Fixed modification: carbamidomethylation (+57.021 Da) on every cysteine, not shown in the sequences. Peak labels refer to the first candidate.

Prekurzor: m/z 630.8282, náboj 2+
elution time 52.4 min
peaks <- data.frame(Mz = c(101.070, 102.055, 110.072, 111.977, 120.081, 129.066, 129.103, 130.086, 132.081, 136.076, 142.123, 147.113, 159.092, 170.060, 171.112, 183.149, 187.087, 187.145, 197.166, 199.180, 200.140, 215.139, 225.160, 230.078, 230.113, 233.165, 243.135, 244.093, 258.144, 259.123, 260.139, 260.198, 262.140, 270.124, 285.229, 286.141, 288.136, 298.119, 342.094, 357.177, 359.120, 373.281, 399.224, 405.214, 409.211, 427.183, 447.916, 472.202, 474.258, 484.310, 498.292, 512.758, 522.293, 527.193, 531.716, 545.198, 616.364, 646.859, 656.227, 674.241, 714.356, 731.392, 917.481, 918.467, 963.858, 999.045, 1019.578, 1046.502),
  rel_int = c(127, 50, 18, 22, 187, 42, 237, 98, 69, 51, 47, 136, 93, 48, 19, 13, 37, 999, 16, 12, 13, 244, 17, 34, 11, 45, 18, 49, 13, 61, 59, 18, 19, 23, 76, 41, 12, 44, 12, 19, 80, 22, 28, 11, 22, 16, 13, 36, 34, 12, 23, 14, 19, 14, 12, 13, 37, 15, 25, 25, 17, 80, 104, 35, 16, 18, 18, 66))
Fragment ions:
* 102.055 = Imm-E
* 129.103 = y1-18
* 130.086 = y1-17
* 147.113 = y1
* 159.092 = Imm-W
* 187.145 = a2
* 215.139 = b2
* 230.078 = internal DN
* 243.135 = internal LE
* 244.093 = internal NE
* 260.198 = y2
* 357.177 = internal NEL
* 359.120 = internal DNE
* 373.281 = y3
* 472.202 = internal DNEL
* 484.310 = y4-18
* 545.198 = internal EWDN
* 616.364 = y5
* 731.392 = y6
* 917.481 = y7
Hits:
  TLEWDNELLK, 99%
Theoretical neutral mass: 1259.6398 Da
Error: +1.6 ppm
Backbone bonds with an ion: 7 of 9
Measured neutral mass: 1259.642 Da
Order not fixed by the main ion series: T1-L2, N6-E7

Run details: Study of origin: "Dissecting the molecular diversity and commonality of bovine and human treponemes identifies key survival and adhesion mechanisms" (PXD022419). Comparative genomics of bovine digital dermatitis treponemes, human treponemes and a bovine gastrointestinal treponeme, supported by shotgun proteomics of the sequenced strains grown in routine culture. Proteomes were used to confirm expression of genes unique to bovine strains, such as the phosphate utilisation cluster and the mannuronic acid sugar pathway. Experimental condition: organism: Treponema pedis; material: cell pellet. Protease: trypsin. The instrument used was Q Exactive.